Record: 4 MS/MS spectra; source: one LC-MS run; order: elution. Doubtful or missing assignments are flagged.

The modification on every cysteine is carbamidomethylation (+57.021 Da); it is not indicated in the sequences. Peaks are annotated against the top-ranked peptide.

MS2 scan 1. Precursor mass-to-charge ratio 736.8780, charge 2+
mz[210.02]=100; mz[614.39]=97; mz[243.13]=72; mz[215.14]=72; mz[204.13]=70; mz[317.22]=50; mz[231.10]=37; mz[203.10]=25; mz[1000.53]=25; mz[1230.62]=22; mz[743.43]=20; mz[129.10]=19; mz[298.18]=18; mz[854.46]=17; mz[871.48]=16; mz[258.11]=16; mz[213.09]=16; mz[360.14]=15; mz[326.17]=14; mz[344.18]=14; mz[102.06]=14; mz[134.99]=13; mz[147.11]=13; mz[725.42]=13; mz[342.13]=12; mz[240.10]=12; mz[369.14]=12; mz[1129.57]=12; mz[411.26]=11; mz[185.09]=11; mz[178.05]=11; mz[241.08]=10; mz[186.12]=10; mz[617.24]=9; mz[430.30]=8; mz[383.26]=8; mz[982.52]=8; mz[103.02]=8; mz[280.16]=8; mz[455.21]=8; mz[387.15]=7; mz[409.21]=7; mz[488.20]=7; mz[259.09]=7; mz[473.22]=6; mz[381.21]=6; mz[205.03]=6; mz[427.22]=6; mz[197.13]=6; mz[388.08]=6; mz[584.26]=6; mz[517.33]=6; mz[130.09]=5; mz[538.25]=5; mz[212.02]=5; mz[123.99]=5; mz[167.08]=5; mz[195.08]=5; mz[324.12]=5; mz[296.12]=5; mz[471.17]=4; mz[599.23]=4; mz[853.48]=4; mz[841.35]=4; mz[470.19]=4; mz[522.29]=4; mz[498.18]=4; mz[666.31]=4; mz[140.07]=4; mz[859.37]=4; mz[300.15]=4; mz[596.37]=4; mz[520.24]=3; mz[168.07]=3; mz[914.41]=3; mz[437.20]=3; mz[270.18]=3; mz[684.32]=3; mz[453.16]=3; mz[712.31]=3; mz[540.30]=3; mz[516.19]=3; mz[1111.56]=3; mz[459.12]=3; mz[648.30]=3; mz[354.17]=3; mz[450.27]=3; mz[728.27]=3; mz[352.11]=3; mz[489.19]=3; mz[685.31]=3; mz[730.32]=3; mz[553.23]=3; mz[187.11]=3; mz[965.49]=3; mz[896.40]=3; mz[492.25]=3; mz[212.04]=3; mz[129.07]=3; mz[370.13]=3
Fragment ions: 147.11 = y1, 204.13 = y2, 317.22 = y3, 430.30 = y4, 517.33 = y5, 614.39 = y6, 743.43 = y7, 871.48 = y8, 1000.53 = y9, 1129.57 = y10, 1230.62 = y11, 243.13 = b2, 344.18 = b3, 473.22 = b4, 730.32 = b6, 859.37 = b7, 129.10 = y1-H2O, 130.09 = y1-NH3, 186.12 = y2-H2O, 187.11 = y2-NH3, 596.37 = y6-H2O, 725.42 = y7-H2O, 853.48 = y8-H2O, 854.46 = y8-NH3, 982.52 = y9-H2O, 492.25 = y9-NH3 2+, 1111.56 = y10-H2O, 326.17 = b3-H2O, 455.21 = b4-H2O, 584.26 = b5-H2O, 712.31 = b6-H2O, 841.35 = b7-H2O, 215.14 = a2, 167.08 = internal-PS-H2O, 185.09 = internal-PS, 203.10 = internal-ET-CO, 213.09 = internal-ET-H2O, 231.10 = internal-ET, 240.10 = internal-EQ-H2O, 241.08 = internal-EE-H2O, 258.11 = internal-EQ, 259.09 = internal-EE, 280.16 = internal-PSI-H2O, 298.18 = internal-PSI, 342.13 = internal-ETE-H2O, 360.14 = internal-ETE, 369.14 = internal-EEQ-H2O, 387.15 = internal-EEQ, 411.26 = internal-PSII, 427.22 = internal-EPSI, 488.20 = internal-TEEQ, 516.19 = internal-EEQE, 102.06 = imm(E)
Interpretation: LETEEQEPSIIGK [high, 99%]
Mods: none; From protein: Protein-glutamine gamma-glutamyltransferase E (TGM3, Q08188); Measured neutral mass: 1471.741 Da

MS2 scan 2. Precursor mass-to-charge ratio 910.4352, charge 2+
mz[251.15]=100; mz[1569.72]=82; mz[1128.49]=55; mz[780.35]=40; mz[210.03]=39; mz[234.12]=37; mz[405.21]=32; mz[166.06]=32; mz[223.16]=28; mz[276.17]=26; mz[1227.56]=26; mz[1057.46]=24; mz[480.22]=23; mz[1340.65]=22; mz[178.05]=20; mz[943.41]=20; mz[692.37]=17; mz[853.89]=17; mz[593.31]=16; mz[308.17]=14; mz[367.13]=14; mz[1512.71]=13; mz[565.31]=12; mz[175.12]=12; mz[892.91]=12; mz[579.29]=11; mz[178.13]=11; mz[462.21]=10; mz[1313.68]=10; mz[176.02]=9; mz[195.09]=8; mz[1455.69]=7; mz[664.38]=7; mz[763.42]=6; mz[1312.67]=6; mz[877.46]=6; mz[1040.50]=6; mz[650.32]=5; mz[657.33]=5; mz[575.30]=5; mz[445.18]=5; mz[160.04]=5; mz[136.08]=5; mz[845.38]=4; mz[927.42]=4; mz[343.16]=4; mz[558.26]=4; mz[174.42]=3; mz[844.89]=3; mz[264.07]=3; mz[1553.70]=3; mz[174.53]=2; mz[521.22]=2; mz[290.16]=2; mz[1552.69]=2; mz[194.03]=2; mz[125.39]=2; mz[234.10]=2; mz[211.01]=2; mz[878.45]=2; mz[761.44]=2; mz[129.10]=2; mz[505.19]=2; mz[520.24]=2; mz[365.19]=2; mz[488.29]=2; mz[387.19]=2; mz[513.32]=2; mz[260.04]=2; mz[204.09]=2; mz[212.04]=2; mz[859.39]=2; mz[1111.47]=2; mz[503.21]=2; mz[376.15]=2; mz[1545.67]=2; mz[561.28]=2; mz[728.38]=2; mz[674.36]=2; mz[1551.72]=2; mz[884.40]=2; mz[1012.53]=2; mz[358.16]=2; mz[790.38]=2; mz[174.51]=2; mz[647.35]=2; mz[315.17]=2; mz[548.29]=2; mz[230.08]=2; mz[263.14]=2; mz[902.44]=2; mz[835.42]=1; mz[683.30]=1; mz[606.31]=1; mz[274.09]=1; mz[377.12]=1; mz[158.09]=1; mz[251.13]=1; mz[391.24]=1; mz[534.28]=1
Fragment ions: 175.12 = y1, 276.17 = y2, 405.21 = y3, 520.24 = y4, 683.30 = y5, 780.35 = y6, 943.41 = y7, 1057.46 = y8, 1128.49 = y9, 1227.56 = y10, 1340.65 = y11, 1569.72 = y14, 853.89 = y15 2+, 251.15 = b2, 308.17 = b3, 365.19 = b4, 480.22 = b5, 593.31 = b6, 692.37 = b7, 763.42 = b8, 877.46 = b9, 158.09 = y1-NH3, 387.19 = y3-H2O, 503.21 = y4-NH3, 1111.47 = y9-NH3, 1551.72 = y14-H2O, 1552.69 = y14-NH3, 844.89 = y15-H2O 2+, 845.38 = y15-NH3 2+, 290.16 = b3-H2O, 462.21 = b5-H2O, 575.30 = b6-H2O, 674.36 = b7-H2O, 223.16 = a2, 565.31 = a6, 664.38 = a7, 195.09 = internal-HG, 230.08 = internal-GGD, 343.16 = internal-GGDL, 367.13 = internal-HGGD, 376.15 = internal-PYD, 505.19 = internal-PYDE, 136.08 = imm(Y), 1553.70 = y14-NH3 13C
Interpretation: LHGGDLVANYPYDETR [high, 99%]
Mods: none; From protein: Carboxypeptidase E (CPE, P16870); Measured neutral mass: 1818.856 Da

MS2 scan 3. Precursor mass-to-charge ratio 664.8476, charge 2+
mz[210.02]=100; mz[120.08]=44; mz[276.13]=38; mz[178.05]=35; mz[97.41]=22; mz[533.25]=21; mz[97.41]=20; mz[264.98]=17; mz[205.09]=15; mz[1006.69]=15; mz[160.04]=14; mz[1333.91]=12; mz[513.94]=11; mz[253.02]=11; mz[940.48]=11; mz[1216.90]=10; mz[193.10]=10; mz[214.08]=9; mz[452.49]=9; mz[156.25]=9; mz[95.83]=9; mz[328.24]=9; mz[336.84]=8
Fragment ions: 533.25 = y5, 940.48 = y8, 205.09 = b2, 276.13 = b3, 120.08 = imm(F)
Interpretation: FGAIFFLPDSSK [fairly high, 85%]
Mods: none; From protein: Mannosyl-oligosaccharide 1,2-alpha-mannosidase IA (MAN1A1, P33908); Measured neutral mass: 1327.681 Da

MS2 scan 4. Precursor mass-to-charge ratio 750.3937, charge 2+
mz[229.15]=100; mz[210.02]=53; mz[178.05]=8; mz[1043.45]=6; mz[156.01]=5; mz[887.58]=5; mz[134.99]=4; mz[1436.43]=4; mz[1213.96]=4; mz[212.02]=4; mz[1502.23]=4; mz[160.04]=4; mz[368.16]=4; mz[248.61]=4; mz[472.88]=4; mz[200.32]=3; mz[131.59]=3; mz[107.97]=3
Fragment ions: 229.15 = y2
Interpretation: TIQGTDTPCIAIIP [low, 60%]
Measured neutral mass: 1498.773 Da

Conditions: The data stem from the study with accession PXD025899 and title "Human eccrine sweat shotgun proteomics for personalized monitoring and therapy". The sample analysed here came from Homo sapiens. The peptides come from proteins digested with trypsin. Acquisition details: instrument Q Exactive Plus, fragmentation HCD.